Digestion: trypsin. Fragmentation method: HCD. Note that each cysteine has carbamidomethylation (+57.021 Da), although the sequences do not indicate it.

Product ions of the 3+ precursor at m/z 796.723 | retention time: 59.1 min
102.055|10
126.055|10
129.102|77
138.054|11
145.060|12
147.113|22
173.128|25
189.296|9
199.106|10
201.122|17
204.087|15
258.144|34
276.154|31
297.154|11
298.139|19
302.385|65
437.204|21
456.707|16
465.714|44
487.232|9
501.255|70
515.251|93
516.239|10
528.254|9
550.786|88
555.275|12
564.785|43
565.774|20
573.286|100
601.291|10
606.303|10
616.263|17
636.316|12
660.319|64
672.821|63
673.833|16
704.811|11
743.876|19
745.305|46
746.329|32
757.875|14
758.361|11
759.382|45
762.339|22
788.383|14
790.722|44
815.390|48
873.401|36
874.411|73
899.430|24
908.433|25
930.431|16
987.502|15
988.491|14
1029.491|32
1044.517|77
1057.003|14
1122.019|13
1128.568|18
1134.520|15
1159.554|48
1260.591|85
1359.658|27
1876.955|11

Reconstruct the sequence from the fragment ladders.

The 3+ precursor ion, m/z 796.723, has neutral mass 2387.147 Da.

Reading the y ions from the C-terminus, with water plus a proton (19.018) as the start:
y1 147.113: +128.095 = K
y2 276.154: +129.041 = E
y(n) 573.286: +297.132 = an open gap
y(n) 660.319: +87.033 = S
y(n) 759.382: +99.063 = V
y(n) 874.411: +115.029 = D
y(n) 987.502: +113.091 = L/I
y(n) 1044.517: +57.015 = G
y(n) 1159.554: +115.037 = tentatively D
y(n) 1260.591: +101.037 = T
y(n) 1359.658: +99.067 = V
Remaining mass between the last y ion and MH+: 1028.50 = an open gap

From a start of one proton (1.007), the b ions read from the N-terminal end:
b2 145.060: +144.053 = possibly G + S
b(n) 487.232: +342.172 = possibly R + W
b(n) 616.263: +129.031 = E
b(n) 745.305: +129.042 = E
b(n) 873.401: +128.096 = K
b(n) 930.431: +57.030 = G
b(n) 1029.491: +99.060 = V
b(n) 1128.568: +99.077 = V

Result: [gap 144.053][gap 342.172]EEKGVVT[gap 115.037]GLDVS[gap 297.132]EK, incomplete where a mass is shown. L = Leu or Ile.

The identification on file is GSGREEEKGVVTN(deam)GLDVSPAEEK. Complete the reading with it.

144.053: GS, 144.053 by calculation
342.172: GRE, 342.165 by calculation
115.037: N(deam), 115.027 by calculation
297.132: PAE, 297.132 by calculation
Calculated mass 2387.145 Da; observed 2387.147 Da.

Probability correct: 0.99
Peaks accounted for: y1 147.113, y2 276.154, y5 573.286, y6 660.319, y7 759.382, y8 874.411, y9 987.502, y10 1044.517, y11 1159.554, y12 1260.591, y13 1359.658, b2 145.060, b5 487.232, b6 616.263, b7 745.305, b8 873.401, b8^2 437.204, b9 930.431, b9^2 465.714, b10 1029.491, b10^2 515.251, b11 1128.568, b11^2 564.785, b13^2 672.821, b15^2 757.875, b16^2 815.390, b18^2 908.433, b21^2 1057.003, y1-H2O 129.102, y2-H2O 258.144, y5-H2O 555.275, b9-H2O^2 456.707, b12-H2O^2 606.303, b18-H2O^2 899.430, precursor-H2O^3 790.722, VT-CO internal 173.128, VT internal 201.122, PAE internal 298.139, Imm-E 102.055, y9+i 988.491